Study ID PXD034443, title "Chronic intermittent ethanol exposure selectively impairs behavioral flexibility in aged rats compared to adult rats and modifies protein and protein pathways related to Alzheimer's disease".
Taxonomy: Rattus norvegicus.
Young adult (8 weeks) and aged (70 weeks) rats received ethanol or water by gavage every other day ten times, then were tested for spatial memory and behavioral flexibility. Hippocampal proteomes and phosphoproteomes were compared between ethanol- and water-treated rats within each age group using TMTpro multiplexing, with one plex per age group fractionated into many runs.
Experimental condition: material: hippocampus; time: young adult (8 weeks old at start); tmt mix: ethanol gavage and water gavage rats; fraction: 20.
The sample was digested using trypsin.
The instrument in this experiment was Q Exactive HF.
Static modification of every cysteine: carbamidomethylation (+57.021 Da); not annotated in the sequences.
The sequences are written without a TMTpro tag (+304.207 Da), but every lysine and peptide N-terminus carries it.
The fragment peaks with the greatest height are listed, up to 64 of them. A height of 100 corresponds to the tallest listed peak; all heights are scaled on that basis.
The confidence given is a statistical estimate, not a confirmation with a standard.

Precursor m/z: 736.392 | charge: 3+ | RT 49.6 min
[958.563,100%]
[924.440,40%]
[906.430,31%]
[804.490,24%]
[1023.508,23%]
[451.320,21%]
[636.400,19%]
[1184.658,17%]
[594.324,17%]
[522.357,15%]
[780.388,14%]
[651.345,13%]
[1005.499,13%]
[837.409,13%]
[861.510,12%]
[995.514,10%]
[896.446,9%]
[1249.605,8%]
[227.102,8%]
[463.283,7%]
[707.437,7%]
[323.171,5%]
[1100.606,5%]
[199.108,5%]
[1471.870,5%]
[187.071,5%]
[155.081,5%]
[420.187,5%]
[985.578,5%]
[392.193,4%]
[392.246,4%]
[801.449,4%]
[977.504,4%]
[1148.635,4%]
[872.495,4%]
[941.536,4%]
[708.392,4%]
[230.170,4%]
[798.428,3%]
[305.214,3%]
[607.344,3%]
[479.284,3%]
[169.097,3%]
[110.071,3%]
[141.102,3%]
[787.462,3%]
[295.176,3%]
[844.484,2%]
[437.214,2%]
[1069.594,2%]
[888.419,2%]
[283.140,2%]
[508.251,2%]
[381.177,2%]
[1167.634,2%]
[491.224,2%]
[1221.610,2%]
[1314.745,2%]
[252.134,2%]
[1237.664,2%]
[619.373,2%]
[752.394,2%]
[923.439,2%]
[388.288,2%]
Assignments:
  451.320 y1 +K
  522.357 y2 +A
  636.400 y3 +N
  707.437 y4 +A
  804.490 y5 +P
  861.510 y6 +G
  958.563 y7 +P
  1184.658 y9 +PE
  392.246 b1 +S
  463.283 b2 +A
  594.324 b3 +M
  651.345 b4 +G
  780.388 b5 +E
  837.409 b6 +G
  924.440 b7 +S
  1023.508 b8 +V
  1249.605 b10 +PE
  619.373 y3-NH3
  787.462 y5-NH3
  844.484 y6-NH3
  941.536 y7-NH3
  1069.594 y8-H2O
  1167.634 y9-NH3
  798.428 y14-H2O²⁺
  906.430 b7-H2O
  1005.499 b8-H2O
  752.394 a5
  896.446 a7
  995.514 a8
  1221.610 a10
  141.102 internal PA-CO
  155.081 internal PG
  169.097 internal PA
  187.071 internal GE
  199.108 internal PE-CO
  227.102 internal PE
  252.134 internal PGP
  283.140 internal PAN
  323.171 internal PGPA
  381.177 internal PEPG
  437.214 internal PGPAN
  508.251 internal PGPANA
  305.214 whole tag
Assignment: SAMGEGSVPEPGPANAK
Assignment confidence: confident
Modified residues: only the fixed ones; Molecular formula: C82[13C]14H157N21[15N]4O31S; Explained intensity: 88%; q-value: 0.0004; Protein match: Amyloid beta precursor protein binding family B member 1 (Apbb1, P46933); Protein positions: 52-68; Precursor neutral mass: 2206.154 Da